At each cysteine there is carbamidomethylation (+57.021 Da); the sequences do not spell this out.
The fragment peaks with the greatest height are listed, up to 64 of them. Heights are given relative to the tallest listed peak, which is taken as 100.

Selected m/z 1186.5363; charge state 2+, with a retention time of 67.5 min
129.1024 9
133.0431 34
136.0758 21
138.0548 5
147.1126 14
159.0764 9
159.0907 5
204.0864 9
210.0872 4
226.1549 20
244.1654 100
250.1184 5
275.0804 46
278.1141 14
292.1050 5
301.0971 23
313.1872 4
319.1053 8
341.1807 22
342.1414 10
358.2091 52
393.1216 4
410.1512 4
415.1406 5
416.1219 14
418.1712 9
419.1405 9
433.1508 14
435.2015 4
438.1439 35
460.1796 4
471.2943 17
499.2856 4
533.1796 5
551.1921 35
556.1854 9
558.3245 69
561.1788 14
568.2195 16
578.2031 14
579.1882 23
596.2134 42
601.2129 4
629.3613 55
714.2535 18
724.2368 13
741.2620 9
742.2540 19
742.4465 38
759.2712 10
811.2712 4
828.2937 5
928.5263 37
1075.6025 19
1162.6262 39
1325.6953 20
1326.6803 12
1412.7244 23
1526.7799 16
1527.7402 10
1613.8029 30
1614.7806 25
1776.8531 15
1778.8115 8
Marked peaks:
* 147.1126 = y1
* 244.1654 = y2
* 358.2091 = y3
* 471.2943 = y4
* 558.3245 = y5
* 629.3613 = y6
* 742.4465 = y7
* 928.5263 = y8
* 1075.6025 = y9
* 1162.6262 = y10
* 1325.6953 = y11
* 1412.7244 = y12
* 1526.7799 = y13
* 1613.8029 = y14
* 1776.8531 = y15
* 159.0764 = b2
* 319.1053 = b3
* 433.1508 = b4
* 596.2134 = b5
* 759.2712 = b6
* 129.1024 = y1-18
* 226.1549 = y2-18
* 341.1807 = y3-17
* 301.0971 = b3-18
* 415.1406 = b4-18
* 416.1219 = b4-17
* 578.2031 = b5-18
* 579.1882 = b5-17
* 741.2620 = b6-18
* 742.2540 = b6-17
* 828.2937 = b7-18
* 568.2195 = a5
* 250.1184 = int. NY-28
* 275.0804 = int. CN
* 278.1141 = int. NY
* 438.1439 = int. CNY
* 133.0431 = imm C(cam)
* 136.0758 = imm Y
* 159.0907 = imm W
Candidate: GTCNYYSNSYSFWLASLNPK, secure
Formula: C108H150N26O33S; Mass error: +0.0 ppm; Protein match: Collagen IV NC1 domain-containing protein (COL4A3, A0ABI7ZXJ9); Precursor neutral mass: 2371.058 Da; Stretches of unproven order: G1-T2

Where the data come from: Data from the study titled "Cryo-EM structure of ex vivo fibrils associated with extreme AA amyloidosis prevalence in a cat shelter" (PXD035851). Species: Felis catus. AA amyloid fibrils were extracted post-mortem from the kidney of a domestic short hair cat that died of renal failure in a shelter with high AA amyloidosis prevalence. The fibril extract was analysed by cryo-EM for structure and by LC-MS/MS to identify the fibril protein (serum amyloid A). There is a single proteomics run and no comparison groups. Proteins were digested with trypsin. Note that the data were acquired on Q Exactive with HCD fragmentation.